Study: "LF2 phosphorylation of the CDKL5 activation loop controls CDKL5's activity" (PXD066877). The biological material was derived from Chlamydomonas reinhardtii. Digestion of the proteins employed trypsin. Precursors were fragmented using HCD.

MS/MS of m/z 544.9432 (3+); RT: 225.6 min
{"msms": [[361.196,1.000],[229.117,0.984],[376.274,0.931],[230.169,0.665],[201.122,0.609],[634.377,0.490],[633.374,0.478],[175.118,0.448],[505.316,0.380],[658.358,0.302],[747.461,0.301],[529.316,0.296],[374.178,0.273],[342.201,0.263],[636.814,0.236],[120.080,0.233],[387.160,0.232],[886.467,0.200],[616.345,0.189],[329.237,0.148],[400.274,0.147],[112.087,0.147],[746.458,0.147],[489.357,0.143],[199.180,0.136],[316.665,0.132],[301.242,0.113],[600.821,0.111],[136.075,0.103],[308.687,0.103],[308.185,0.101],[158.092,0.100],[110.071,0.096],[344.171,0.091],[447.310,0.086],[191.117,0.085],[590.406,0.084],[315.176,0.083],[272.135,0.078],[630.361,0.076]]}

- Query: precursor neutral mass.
  The neutral mass is 1631.808 Da, from (m/z − 1.00728) × 3.

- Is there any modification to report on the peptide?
  Yes. Reportable: a TMT 6/10/11-plex tag on the N-terminus.

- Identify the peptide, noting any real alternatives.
  (+229.16)-VAEEIDDRDWR [99%]

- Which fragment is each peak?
  Imm-R-NH3 (112.09) | y1-NH3+ (158.09) | y1+ (175.12) | intact tag (230.17) | a1+ (301.24) | y4++ (316.67) | b1+ (329.24) | y2-NH3+ (344.17) | y2+ (361.20) | y5++ (374.18) | internal DDR (387.16) | b2+ (400.27) | b3+ (529.32) | a4+ (630.36) | b9++ (636.81) | b4+ (658.36) | b6+ (886.47)

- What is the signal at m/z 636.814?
  The ion at m/z 636.814 is b9++, corresponding to the first 9 residues (VAEEIDDRD), charge 2+.

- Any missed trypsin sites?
  Number missed: 1, directly after R8.

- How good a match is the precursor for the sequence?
  From the calculated m/z, 544.9442, an error of -1.8 ppm follows.